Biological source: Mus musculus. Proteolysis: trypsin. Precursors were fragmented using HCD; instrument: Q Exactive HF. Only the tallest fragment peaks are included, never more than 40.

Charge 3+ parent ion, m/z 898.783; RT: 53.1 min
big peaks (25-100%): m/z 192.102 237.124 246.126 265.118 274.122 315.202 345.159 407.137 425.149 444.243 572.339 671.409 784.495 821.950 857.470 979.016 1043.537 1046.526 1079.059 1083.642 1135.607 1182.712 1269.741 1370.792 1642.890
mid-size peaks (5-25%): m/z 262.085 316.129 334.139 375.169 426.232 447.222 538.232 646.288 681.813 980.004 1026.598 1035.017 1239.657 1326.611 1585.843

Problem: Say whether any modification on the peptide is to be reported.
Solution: Yes, list carbamidomethylation on C3.

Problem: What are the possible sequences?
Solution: YTC[Carbamidomethyl]LAENEAGSQTSVGELIVKEPAK [very strong]

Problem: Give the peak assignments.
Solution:
- 237.124: a2
- 246.126: int(C[Carbamidomethyl]L-CO)
- 262.085: int(TC[Carbamidomethyl])
- 265.118: b2
- 274.122: int(C[Carbamidomethyl]L)
- 315.202: y3
- 345.159: int(C[Carbamidomethyl]LA)
- 375.169: int(TC[Carbamidomethyl]L)
- 407.137: b3-H2O
- 425.149: b3
- 426.232: y4-H2O
- 444.243: y4
- 538.232: b4
- 572.339: y5
- 671.409: y6
- 784.495: y7
- 821.950: y16 2+
- 857.470: y17 2+
- 979.016: y19 2+
- 1035.017: y20-NH3 2+
- 1043.537: y20 2+
- 1079.059: y21 2+
- 1083.642: y10
- 1135.607: y22 2+
- 1182.712: y11
- 1269.741: y12
- 1370.792: y13
- 1642.890: y16

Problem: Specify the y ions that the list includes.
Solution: y3, y4, y5, y6, y7, y10, y11, y12, y13, y16, y17, y19, y20, y21 and y22.